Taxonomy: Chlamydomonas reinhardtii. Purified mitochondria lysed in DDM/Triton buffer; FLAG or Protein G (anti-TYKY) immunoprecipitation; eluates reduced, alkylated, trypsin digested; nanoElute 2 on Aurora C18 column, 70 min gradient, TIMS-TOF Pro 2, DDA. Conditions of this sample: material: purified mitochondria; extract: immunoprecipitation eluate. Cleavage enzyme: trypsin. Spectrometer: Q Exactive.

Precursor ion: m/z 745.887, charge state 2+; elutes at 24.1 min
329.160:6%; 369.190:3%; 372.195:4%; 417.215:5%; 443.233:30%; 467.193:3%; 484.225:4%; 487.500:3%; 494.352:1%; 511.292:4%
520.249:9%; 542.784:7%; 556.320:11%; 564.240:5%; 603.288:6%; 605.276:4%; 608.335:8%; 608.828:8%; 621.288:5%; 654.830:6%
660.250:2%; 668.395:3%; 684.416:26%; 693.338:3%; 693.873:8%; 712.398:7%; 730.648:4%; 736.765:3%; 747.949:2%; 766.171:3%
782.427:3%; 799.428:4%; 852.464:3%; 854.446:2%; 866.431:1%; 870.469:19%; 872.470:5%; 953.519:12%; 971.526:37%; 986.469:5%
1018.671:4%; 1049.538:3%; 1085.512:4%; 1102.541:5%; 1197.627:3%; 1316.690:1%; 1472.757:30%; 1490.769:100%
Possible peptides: {"SSTLMTADKLGPGGR": "very strong"}
Mods: none | Cleavages seen: 8 of 14 | Protein match: Putative NADH:ubiquinone oxidoreductase 39 kDa subunit (CHLRE_10g434450v5, Q6V506) | Residues: 34-48 | Termini: one end was not made by the enzyme
Peak assignments: 369.19 [y4-NH3] | 417.22 [int LMTA] | 443.23 [y5] | 520.25 [b5] | 542.78 [y11-H2O²⁺] | 556.32 [y6] | 603.29 [b6-H2O] | 608.34 [y12²⁺] | 621.29 [b6] | 684.42 [y7] | 782.43 [y8-NH3] | 799.43 [y8] | 852.46 [y9-H2O] | 870.47 [y9] | 953.52 [y10-H2O] | 971.53 [y10] | 1197.63 [y12-H2O] | 1316.69 [y13]